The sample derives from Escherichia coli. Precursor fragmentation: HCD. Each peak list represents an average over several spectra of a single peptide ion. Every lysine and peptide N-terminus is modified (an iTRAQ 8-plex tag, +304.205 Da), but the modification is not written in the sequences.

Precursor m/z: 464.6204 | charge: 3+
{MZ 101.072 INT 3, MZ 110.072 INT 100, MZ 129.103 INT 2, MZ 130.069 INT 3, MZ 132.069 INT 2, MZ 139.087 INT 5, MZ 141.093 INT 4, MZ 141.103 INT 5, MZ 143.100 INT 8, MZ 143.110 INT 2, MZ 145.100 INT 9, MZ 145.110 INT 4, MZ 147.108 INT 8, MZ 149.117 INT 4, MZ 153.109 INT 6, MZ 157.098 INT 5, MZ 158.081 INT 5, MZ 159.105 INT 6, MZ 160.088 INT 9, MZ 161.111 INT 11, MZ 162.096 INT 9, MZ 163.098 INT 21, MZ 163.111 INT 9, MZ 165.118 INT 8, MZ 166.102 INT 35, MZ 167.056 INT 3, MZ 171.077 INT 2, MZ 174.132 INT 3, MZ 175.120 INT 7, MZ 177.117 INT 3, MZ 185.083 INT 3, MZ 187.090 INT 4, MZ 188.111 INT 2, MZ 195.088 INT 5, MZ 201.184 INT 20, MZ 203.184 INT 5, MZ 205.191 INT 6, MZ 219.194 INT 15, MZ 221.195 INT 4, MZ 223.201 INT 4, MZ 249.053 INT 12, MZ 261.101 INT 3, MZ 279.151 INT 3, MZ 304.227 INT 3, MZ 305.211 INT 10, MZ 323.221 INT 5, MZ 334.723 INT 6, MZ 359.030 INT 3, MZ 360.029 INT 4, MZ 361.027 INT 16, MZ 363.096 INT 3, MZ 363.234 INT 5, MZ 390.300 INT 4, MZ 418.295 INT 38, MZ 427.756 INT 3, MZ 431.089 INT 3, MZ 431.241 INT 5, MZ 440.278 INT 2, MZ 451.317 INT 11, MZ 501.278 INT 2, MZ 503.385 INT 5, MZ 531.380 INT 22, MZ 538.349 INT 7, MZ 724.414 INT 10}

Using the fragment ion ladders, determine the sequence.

In neutral form, the 3+ precursor at m/z 464.6204 has a mass of 1390.839 Da.

From a start of water plus a proton (19.018), the y ions read from the C-terminal end:
y1 451.317: +432.299 = K(+304.21)
y2 538.349: +87.032 = S
y 724.414: +186.065 = a mass that would fit W, or A + D, or E + G
From the final y ion to the whole peptide (MH+): 667.43 = a gap that this step does not resolve

We read the b series from the N-terminus, starting from a proton (1.007):
b1 418.295: +417.288 = L/I with the terminal +304.21
b2 531.380: +113.085 = L/I

The complement of y 724.414 lies 137.06 from b 531.380: H

From these steps alone: LLH{186.065}SK. L stands for leucine or isoleucine, which have the same mass.

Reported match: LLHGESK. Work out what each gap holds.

GE weighs 186.064, for the gap of 186.065.
The whole peptide comes to 1390.839 Da, against 1390.839 measured.

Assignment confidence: 99%
Marked peaks:
- y1, 451.317
- y2, 538.349
- y4, 724.414
- y5++, 431.241
- b1, 418.295
- b2, 531.380
- b3++, 334.723
- b4++, 363.234
- b5++, 427.756
- a1, 390.300
- a2, 503.385
- immonium H, 110.072
- whole tag, 305.211